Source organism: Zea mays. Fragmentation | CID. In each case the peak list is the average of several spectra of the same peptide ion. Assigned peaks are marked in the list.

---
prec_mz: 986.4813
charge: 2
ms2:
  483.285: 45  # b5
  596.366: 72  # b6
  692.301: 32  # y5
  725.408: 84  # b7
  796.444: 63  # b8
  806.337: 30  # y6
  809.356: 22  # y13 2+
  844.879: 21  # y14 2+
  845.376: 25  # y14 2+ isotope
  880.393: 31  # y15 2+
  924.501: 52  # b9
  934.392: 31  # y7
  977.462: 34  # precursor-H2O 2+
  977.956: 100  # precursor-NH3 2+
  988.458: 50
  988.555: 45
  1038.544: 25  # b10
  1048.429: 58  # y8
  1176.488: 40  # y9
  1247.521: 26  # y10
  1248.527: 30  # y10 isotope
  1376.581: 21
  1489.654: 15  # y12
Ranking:
1. LVAAQLEAQNQNC[Carbamidomethyl]ELDR - 0.99
Explained intensity: 88%
Order taken from the database: L1-V2, C13-R17